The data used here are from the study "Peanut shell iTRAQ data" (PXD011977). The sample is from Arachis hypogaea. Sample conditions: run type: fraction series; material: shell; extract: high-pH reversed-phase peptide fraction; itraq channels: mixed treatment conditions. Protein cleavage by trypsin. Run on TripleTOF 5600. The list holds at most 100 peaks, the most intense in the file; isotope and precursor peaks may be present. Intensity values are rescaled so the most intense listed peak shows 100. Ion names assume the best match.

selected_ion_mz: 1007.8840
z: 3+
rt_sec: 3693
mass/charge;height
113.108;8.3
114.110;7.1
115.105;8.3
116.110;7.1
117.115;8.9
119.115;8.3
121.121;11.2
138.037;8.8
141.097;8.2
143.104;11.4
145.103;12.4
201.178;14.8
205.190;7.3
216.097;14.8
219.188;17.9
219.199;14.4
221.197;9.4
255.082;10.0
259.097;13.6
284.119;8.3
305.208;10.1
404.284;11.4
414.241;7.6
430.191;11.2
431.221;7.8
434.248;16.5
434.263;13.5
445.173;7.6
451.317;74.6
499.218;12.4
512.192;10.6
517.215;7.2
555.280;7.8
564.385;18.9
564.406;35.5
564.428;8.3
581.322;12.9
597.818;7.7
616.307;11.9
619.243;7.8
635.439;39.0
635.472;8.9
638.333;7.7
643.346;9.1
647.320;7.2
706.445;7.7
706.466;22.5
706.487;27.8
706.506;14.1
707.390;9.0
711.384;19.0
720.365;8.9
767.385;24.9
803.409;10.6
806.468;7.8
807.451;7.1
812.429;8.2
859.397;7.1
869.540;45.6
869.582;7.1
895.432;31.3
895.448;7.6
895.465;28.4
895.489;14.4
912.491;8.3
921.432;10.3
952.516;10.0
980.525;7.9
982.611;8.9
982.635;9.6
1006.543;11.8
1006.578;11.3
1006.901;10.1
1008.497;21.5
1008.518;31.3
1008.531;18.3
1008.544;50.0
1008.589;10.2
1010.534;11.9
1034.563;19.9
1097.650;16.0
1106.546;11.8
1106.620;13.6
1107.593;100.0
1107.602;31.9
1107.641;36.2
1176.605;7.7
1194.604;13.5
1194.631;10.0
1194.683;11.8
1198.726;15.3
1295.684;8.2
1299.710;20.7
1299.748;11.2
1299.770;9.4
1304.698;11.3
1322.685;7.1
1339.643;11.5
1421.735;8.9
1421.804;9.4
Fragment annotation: 113.108 is tag reporter; 114.110 is tag reporter; 115.105 is tag reporter; 116.110 is tag reporter; 117.115 is tag reporter; 119.115 is tag reporter; 121.121 is tag reporter; 430.191 is internal SQVD; 434.248 is b1; 451.317 is y1; 564.406 is y2; 581.322 is b2; 635.439 is y3; 638.333 is b3; 706.466 is y4; 767.385 is b4; 869.540 is y5; 895.448 is b5; 982.635 is y6; 1097.650 is y7; 1107.602 is b7; 1176.605 is b8-H2O; 1194.631 is b8; 1299.748 is y9; 1304.698 is b9-H2O; 1322.685 is b9; 1421.735 is b10
Plausible peptides:
- [+304.2054]-EFGEQLVSQVDSVTTDLYAALK[+304.2054] 99%
PTMs: an iTRAQ 8-plex tag on the N-terminus and an iTRAQ 8-plex tag on K22
Chemical formula: C121[13C]14H217N31[15N]2O44
Error: +4.4 ppm
Share of listed intensity explained: 31%
Backbone bonds with an ion: 17 of 21
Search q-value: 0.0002
Observed mass: 3020.630 Da
Order not shown by the fragments: L6-V7, D11-V13